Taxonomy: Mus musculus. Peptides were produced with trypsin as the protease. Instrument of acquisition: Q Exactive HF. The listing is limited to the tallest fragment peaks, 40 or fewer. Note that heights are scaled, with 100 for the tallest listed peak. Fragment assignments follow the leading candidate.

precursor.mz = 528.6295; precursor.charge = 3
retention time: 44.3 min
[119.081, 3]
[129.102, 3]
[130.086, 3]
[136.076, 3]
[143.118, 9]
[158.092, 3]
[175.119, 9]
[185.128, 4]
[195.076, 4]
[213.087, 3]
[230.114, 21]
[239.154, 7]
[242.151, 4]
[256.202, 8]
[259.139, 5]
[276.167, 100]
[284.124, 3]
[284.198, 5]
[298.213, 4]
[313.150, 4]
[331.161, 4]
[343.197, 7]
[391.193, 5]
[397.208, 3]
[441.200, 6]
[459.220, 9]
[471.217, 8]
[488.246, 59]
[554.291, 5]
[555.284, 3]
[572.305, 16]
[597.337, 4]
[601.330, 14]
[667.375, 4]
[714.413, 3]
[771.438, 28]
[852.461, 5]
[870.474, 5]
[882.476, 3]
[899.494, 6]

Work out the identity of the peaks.
y1: 175.119
y2: 276.167
y3: 391.193
y4: 488.246
y5: 601.330
y6: 714.413
y7: 771.438
y8: 899.494
b2: 230.114
b3: 331.161
b4: 459.220
b5: 572.305
b8: 870.474
y1-NH3: 158.092
y2-NH3: 259.139
y4-NH3: 471.217
y8-NH3: 882.476
b2-NH3: 213.087
b3-H2O: 313.150
b5-H2O: 554.291
b6-H2O: 667.375
b8-H2O: 852.461
QI internal: 242.151
GLI internal: 284.198
TQI internal: 343.197

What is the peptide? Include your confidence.
TQTQILQGLIPDTR [firm]